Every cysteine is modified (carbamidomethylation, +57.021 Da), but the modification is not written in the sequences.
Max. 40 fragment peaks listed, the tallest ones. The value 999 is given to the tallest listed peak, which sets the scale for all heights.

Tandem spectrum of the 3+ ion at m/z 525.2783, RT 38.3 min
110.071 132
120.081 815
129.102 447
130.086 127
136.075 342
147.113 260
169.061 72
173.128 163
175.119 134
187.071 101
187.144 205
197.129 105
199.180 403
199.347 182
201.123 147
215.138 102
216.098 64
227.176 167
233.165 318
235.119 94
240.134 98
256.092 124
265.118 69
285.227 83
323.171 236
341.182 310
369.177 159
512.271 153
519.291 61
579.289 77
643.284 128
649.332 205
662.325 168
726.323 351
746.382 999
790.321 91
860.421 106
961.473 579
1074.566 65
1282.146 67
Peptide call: EGSLIITNPHYTTK, 0.99
Mass error: -1.1 ppm
Matched intensity: 63%
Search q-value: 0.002
Precursor neutral mass: 1572.813 Da
Peak annotations: y(6) 746.382 | y(8) 961.473 | y(1)-H2O 129.102 | internal LI-CO 199.180 | Imm-Y 136.075 | y(1) 147.113 | y(5) 649.332 | internal IT-CO 187.144 | internal LI 227.176 | internal SL-CO 173.128 | b(4)-H2O 369.177 | y(4) 512.271 | internal SL 201.123 | Imm-H 110.071 | y(1)-NH3 130.086 | b(3)-H2O 256.092 | y(7) 860.421 | internal IT-H2O 197.129 | internal IT 215.138 | b(2) 187.071 | internal PH 235.119 | b(2)-H2O 169.061 | internal YT 265.118 | y(9) 1074.566 | internal TN 216.098

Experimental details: Origin (species): Schistosoma mansoni. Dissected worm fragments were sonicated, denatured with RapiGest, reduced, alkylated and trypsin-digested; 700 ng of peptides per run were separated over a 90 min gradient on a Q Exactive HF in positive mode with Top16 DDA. Conditions of this sample: material: esophageal fragment of adult worm; time: adult, 45 days after mouse infection. Peptides were produced with trypsin as the protease. Analysis was carried out on Q Exactive HF.